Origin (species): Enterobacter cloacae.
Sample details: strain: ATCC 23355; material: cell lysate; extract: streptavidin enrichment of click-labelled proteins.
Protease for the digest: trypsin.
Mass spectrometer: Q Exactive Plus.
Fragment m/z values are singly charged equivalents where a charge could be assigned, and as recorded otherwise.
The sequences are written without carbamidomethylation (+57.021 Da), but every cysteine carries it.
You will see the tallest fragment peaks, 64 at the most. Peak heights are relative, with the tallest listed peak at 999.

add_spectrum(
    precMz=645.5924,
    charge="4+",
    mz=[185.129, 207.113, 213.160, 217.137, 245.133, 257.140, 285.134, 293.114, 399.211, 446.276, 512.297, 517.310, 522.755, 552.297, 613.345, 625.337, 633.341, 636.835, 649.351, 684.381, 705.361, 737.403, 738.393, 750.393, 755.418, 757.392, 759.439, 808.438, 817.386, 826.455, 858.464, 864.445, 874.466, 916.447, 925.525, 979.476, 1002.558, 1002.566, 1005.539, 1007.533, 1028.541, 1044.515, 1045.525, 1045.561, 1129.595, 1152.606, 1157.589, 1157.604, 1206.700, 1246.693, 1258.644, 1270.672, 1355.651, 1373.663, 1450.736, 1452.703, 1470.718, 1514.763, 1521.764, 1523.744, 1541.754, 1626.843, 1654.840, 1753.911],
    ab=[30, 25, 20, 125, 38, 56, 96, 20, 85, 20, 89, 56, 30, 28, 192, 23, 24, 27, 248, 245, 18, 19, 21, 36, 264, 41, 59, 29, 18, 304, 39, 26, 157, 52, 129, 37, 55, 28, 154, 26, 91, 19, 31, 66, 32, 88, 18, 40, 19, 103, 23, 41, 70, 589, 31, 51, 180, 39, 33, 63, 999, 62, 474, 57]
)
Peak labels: 399.211 is y3; 512.297 is y4; 613.345 is y5; 684.381 is y6; 755.418 is y7; 826.455 is y8; 925.525 is y9; 1206.700 is y12; 293.114 is b2; 916.447 is b7; 522.755 is b8^2; 1157.589 is b9; 1258.644 is b10; 1373.663 is b11; 1470.718 is b12; 1541.754 is b13; 1654.840 is b14; 1753.911 is b15; 737.403 is y7-18; 738.393 is y7-17; 808.438 is y8-18; 1355.651 is b11-18; 1452.703 is b12-18; 1523.744 is b13-18; 1129.595 is a9; 1626.843 is a14; 185.129 is internal-AI; 213.160 is internal-IV
Proposed peptide: YELHHHVQITDPAIVAAATLSHR
Estimated probability: 0.99
Competing matches: none
Precursor mass error: +0.0 ppm; Bond coverage: 15 of 22; Precursor neutral mass: 2578.340 Da